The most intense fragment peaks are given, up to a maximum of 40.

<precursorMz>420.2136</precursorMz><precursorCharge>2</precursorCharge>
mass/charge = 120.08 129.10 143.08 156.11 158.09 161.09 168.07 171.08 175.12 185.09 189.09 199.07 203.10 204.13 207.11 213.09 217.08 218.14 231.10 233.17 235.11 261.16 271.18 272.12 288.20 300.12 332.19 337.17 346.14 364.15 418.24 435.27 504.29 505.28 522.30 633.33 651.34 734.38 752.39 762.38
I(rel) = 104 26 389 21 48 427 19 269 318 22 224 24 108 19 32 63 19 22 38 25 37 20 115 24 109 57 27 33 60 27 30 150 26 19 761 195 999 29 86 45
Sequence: STESFLR
Confidence: secure, 99%
Modifications: none
Elemental formula: C36H58N10O13
Share of listed intensity explained: 87%
Bonds covered: 6 of 6
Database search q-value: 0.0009
Residues the ladder does not order: none
Annotation:
651.34 → y5
522.30 → y4
161.09 → a2
175.12 → y1
171.08 → b2-H2O
189.09 → b2
633.33 → y5-H2O
435.27 → y3
271.18 → y2-NH3
288.20 → y2
203.10 → TE-CO internal
120.08 → Imm-F
752.39 → y6
213.09 → TE-H2O internal
346.14 → ESF-H2O internal
300.12 → b3-H2O
158.09 → y1-NH3
231.10 → TE internal
235.11 → SF internal
207.11 → SF-CO internal
418.24 → y3-NH3
734.38 → y6-H2O
364.15 → ESF internal
504.29 → y4-H2O
233.17 → FL-CO internal
199.07 → ES-H2O internal
261.16 → FL internal
505.28 → y4-NH3
217.08 → ES internal

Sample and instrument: The sample was taken from Marchantia polymorpha. Enzyme: trypsin. Instrument and fragmentation method: Orbitrap Exploris 480, HCD.